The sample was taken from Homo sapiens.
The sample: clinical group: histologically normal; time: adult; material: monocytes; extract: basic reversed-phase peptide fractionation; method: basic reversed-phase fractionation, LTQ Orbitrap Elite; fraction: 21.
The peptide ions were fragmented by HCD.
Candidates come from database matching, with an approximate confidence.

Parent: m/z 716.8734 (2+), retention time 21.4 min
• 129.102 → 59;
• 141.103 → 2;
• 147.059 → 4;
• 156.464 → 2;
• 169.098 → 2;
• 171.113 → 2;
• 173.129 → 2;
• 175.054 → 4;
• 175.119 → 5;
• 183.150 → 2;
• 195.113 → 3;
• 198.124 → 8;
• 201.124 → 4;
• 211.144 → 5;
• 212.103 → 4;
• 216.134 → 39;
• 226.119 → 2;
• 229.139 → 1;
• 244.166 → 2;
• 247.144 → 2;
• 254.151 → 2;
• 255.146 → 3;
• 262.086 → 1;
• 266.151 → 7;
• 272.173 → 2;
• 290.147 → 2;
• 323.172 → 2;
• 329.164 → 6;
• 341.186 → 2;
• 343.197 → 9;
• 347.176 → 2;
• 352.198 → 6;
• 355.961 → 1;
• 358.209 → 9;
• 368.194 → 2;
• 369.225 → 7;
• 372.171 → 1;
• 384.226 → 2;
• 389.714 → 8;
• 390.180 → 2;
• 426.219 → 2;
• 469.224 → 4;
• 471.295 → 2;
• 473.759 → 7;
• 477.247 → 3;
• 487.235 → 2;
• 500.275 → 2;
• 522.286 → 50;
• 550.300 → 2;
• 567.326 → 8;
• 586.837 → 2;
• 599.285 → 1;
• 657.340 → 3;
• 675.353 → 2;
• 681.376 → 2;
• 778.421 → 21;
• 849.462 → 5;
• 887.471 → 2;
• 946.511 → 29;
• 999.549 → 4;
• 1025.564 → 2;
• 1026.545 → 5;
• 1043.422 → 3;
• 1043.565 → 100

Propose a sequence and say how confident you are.
[Carbamyl]-MSKPPAPNPTPPR (very high)

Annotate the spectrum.
internal-PA-CO 141.103, a1 147.059, internal-PA 169.098, b1 175.054, y1 175.119, internal-PP 195.113, internal-SK-H2O 198.124, internal-PN 212.103, internal-SK 216.134, y2-NH3 255.146, b2 262.086, internal-PPA 266.151, y2 272.173, y6 2+ 341.186, y3-NH3 352.198, y3 369.225, b3-H2O 372.171, y7 2+ 389.714, b3 390.180, b4-H2O 469.224, y9 2+ 473.759, internal-PPAPN 477.247, b4 487.235, y10 2+ 522.286, y5-NH3 550.300, y5 567.326, y7 778.421, y8 849.462, y9 946.511, y10-NH3 1026.545, y10 1043.565